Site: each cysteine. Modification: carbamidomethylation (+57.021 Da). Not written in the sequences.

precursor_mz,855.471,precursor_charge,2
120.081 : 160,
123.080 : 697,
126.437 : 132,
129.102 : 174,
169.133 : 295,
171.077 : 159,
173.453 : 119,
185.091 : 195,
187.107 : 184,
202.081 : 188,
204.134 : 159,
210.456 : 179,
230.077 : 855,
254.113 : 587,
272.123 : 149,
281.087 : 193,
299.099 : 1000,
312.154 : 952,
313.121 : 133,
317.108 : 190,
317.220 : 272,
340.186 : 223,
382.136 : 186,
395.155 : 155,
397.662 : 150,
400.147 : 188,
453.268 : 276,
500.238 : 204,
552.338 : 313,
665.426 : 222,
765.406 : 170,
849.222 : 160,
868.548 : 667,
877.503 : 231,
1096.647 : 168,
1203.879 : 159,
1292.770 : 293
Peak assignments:
| m/z | ion |
|---|---|
| 204.134 | y2+ +GK |
| 317.220 | y3+ +L |
| 868.548 | y8+ |
| 1096.647 | y10+ +DL |
| 1292.770 | y12+ +PV |
| 230.077 | b2+ +DN |
| 317.108 | b3+ +S |
| 129.102 | y1-H2O+ |
| 187.107 | y2-NH3+ |
| 299.099 | b3-H2O+ |
| 400.147 | b4-H2O+ |
| 202.081 | a2+ |
| 312.154 | PVD internal |
| 340.186 | PLE internal |
| 453.268 | LPLE internal |
| 552.338 | PLELV internal |
| 665.426 | PLELVL internal |
ID: DNSTPVDLPLELVLGK
Confidence: 90%
Modifications: none | Theoretical neutral mass: 1708.9247 Da | Matched intensity: 59% | Cleavages seen: 7 of 15 | Protein match: phosphoribosylformylglycinamidine synthase (PHATRDRAFT_17772, B7FQE5) | Protein positions: 609-624 | Species: Phaeodactylum tricornutum | Measured neutral mass: 1708.927 Da | Residues the ladder does not order: D1-N2, P5-V6, D7-L8, P9-V13, G15-K16

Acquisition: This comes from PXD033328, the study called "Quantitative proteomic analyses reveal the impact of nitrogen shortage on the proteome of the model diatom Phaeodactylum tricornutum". Sample species: Phaeodactylum tricornutum. Sample conditions: strain: Pt1 CCMP2561; material: cells; time: 7 days. Proteins were proteolysed with trypsin. Mass spectrometer: Q Exactive HF. Fragmentation method: HCD.